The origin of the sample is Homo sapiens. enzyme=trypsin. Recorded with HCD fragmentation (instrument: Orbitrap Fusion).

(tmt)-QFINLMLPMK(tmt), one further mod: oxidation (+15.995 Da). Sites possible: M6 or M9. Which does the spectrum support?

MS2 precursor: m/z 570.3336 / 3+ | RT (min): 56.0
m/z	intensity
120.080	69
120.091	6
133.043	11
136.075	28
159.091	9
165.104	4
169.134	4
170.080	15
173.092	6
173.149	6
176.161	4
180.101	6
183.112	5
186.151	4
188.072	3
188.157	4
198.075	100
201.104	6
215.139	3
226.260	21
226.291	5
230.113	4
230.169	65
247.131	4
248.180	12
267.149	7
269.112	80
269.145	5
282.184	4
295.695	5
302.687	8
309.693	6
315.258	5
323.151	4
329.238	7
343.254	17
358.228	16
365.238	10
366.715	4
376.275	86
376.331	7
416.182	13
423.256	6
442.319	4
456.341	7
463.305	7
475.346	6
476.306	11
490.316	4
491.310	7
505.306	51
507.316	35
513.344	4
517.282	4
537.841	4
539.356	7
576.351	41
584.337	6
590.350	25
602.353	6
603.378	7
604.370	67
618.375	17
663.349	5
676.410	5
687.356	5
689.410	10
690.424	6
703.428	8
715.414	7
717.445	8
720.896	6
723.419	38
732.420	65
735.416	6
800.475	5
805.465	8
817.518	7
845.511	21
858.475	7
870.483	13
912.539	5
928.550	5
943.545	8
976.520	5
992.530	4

The site of modification is M6; the peptide is (tmt)-QFINLM(ox)LPMK(tmt). Looking at y2 at 507.316, y3 at 604.370 and y4 at 717.445, the match is with M6, not with M9.

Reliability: confident, 99%
Fragment assignments: 120.08 = F immonium | 230.17 = tag ion | 302.69 = y3++ | 358.23 = b1 | 376.28 = y1 | 505.31 = b2 | 507.32 = y2 | 604.37 = y3 | 618.38 = b3 | 717.45 = y4 | 732.42 = b4 | 845.51 = b5 | 992.53 = b6